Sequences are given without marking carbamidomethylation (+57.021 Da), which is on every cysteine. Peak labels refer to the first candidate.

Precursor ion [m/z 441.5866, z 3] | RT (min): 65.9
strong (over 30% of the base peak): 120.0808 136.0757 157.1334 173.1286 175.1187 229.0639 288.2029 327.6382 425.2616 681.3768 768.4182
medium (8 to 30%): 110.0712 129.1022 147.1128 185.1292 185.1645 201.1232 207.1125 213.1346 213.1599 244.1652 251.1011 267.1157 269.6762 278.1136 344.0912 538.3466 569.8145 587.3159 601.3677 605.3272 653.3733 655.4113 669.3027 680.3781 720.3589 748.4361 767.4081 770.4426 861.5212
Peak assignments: 120.08 (imm(F)), 129.10 (y1-H2O), 136.08 (imm(Y)), 147.11 (y1), 157.13 (a2), 185.13 (b2), 244.17 (y2), 569.81 (y9²⁺), 601.37 (y5), 748.44 (y6), 861.52 (y7)
Match: LAYNLFTQKPK (confidence 99%)
Modifications: none | Chemical formula: C63H99N15O16 | Monoisotopic mass: 1321.7394 Da | Mass error: -1.1 ppm | Share of listed intensity explained: 32% | Bond coverage: 6 of 10 | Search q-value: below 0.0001 | Observed mass: 1321.738 Da

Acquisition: enzyme=trypsin. Spectra were acquired by HCD fragmentation; the instrument was Orbitrap Exploris 480.